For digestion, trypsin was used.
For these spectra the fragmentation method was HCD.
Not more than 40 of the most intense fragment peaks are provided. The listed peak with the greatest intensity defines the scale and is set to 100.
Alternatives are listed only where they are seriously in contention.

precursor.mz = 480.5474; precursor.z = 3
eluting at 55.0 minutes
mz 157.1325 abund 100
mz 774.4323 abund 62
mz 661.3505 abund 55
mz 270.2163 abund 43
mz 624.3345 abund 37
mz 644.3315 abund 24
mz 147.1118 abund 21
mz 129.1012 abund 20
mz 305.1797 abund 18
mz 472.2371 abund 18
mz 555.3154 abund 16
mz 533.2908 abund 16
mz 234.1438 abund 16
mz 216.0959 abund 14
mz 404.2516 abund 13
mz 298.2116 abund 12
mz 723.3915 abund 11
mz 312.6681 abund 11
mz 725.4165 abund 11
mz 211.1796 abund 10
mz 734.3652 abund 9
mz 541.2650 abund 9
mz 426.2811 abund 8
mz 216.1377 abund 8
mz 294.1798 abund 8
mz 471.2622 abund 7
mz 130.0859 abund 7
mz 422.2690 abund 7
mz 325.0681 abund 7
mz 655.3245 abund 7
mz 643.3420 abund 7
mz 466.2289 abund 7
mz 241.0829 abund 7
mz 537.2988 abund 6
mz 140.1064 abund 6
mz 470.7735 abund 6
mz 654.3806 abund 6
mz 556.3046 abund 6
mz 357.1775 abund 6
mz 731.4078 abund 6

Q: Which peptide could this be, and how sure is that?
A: NEDNDEVSDKFK
Match probability: 0.99

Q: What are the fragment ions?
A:
  147.1118 y1
  294.1798 y2
  422.2690 y3
  537.2988 y4
  624.3345 y5
  312.6681 y5^2
  723.3915 y6
  541.2650 y9^2
  129.1012 y1-18
  130.0859 y1-17
  216.0959 a2

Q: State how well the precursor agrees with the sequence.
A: The computed m/z is 480.5477; the error is therefore -0.6 ppm.

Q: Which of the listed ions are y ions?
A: y1, y2, y3, y4, y5, y6 and y9.

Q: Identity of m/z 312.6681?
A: You are looking at y5^2 at m/z 312.6681, which corresponds to the last 5 residues (SDKFK), charge 2+.